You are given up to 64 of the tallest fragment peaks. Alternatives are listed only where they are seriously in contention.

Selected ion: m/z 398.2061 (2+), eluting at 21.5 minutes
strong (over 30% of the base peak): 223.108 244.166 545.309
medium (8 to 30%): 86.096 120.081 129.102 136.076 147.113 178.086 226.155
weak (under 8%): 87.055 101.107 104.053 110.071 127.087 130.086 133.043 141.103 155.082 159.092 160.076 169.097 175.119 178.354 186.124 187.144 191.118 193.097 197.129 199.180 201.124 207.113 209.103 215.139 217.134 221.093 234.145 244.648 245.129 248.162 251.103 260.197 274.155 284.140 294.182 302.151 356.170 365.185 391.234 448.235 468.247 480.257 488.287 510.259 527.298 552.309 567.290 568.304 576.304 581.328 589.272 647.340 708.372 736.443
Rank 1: SYGPFPK, probability 0.99
Mass error: +1.7 ppm
Intensity explained: 75%
Bond coverage: 6 of 6
Stretches of unproven order: none
Ions assigned:
* 101.107 = immonium K
* 120.081 = immonium F
* 127.087 = int(GP-CO)
* 129.102 = y1-H2O
* 130.086 = y1-NH3
* 136.076 = immonium Y
* 147.113 = y1
* 155.082 = int(GP)
* 193.097 = int(YG-CO)
* 217.134 = int(PF-CO)
* 221.093 = int(YG)
* 223.108 = a2
* 226.155 = y2-H2O
* 244.166 = y2
* 244.648 = y4++
* 245.129 = int(PF)
* 251.103 = b2
* 302.151 = int(GPF)
* 391.234 = y3
* 488.287 = y4
* 545.309 = y5
* 708.372 = y6

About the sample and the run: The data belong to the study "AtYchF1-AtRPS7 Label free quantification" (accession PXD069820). This one is from Arabidopsis thaliana. Conditions of this sample: material: whole seedlings; time: 11 days old. The proteins underwent trypsin digestion. Spectra from Orbitrap Fusion Lumos, fragmentation method HCD.